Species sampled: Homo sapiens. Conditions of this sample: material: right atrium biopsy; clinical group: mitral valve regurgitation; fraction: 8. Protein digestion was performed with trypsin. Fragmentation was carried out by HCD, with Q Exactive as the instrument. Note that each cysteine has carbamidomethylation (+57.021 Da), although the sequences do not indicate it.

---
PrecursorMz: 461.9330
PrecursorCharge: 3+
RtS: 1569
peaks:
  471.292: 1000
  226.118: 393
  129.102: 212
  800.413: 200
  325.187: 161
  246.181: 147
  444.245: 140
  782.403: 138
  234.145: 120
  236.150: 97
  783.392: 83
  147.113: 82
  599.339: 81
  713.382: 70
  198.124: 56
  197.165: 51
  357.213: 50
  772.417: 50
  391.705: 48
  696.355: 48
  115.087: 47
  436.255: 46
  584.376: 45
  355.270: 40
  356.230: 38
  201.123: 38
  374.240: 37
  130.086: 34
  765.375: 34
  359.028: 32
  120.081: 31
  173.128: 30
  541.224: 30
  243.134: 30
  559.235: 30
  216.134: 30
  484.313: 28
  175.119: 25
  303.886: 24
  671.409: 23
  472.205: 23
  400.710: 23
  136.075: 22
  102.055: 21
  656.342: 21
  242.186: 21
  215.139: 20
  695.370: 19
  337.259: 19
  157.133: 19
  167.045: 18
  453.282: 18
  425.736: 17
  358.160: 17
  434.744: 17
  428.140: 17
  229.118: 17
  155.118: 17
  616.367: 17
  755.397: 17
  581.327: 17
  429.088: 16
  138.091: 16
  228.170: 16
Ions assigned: [(102.055, "imm. E"), (129.102, "y1-H2O"), (130.086, "y1-NH3"), (147.113, "y1"), (173.128, "int. SI-CO"), (198.124, "int. PQ-CO"), (201.123, "int. SI"), (215.139, "int. LE-CO"), (226.118, "int. PQ"), (228.170, "y2-H2O"), (234.145, "b4-NH3++"), (236.150, "y4++"), (242.186, "b2"), (243.134, "int. LE"), (246.181, "y2"), (325.187, "int. PQV"), (337.259, "b3-H2O"), (355.270, "b3"), (356.230, "y3-H2O"), (357.213, "y3-NH3"), (358.160, "int. LED"), (374.240, "y3"), (391.705, "b7-H2O++"), (400.710, "b7++"), (453.282, "y4-H2O"), (471.292, "y4"), (472.205, "int. LEDN"), (484.313, "b4"), (581.327, "b5-H2O"), (584.376, "y5"), (599.339, "b5"), (671.409, "y6"), (695.370, "b6-H2O"), (696.355, "b6-NH3"), (713.382, "b6"), (772.417, "a7"), (782.403, "b7-H2O"), (783.392, "b7-NH3"), (800.413, "b7")]
Proposed peptide: KILEDNSIPQVK (confident)
PTMs: none
Formula: C61H106N16O20
Backbone bonds with an ion: 10 of 11
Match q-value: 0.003
Source protein: Pyruvate dehydrogenase E1 component subunit beta, mitochondrial (PDHB, P11177)
Protein positions: 336-347
Observed mass: 1382.777 Da
Cleavage: one end was not made by the enzyme